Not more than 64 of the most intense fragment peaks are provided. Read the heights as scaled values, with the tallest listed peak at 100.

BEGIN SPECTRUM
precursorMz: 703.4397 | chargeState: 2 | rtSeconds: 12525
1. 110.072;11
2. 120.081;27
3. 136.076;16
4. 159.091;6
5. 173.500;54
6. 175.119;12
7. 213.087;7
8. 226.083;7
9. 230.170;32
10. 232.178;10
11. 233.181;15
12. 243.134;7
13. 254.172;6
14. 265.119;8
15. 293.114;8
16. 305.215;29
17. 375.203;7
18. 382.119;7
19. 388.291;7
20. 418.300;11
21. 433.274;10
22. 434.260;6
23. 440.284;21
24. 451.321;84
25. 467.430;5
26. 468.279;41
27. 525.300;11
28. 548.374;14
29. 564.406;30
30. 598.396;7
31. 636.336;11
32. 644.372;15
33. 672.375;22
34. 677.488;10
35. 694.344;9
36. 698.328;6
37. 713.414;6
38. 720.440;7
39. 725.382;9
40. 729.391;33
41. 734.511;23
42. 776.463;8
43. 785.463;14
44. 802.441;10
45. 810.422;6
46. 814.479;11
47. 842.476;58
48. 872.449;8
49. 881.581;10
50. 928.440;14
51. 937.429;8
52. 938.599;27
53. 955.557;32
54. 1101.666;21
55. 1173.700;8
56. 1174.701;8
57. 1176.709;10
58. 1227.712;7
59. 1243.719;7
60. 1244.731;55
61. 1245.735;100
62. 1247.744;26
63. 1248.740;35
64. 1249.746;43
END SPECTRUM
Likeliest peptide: [+304.2071]-YFGLGLK[+304.2071], probability 80%; alternatively [+304.2071]-YGFLGLK[+304.2071], probability 10%
The order of two neighbouring residues is in doubt.
Observed mass: 1404.865 Da
Fragment annotation under the best match: 120.081 = F immonium, 136.076 = Y immonium, 305.215 = whole tag, 375.203 = FGLG internal, 440.284 = a1, 451.321 = y1, 468.279 = b1, 564.406 = y2, 644.372 = a3, 672.375 = b3, 734.511 = y4, 814.479 = a5, 842.476 = b5, 938.599 = y6, 955.557 = b6

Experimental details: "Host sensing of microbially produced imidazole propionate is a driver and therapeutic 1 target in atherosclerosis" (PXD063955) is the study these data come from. Sample organism: Mus musculus. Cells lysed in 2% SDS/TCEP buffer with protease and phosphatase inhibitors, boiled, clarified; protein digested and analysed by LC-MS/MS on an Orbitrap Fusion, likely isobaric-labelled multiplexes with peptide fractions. Proteins were cut into peptides with trypsin. The peptide ions were fragmented by HCD; the mass spectrometer was Orbitrap Fusion.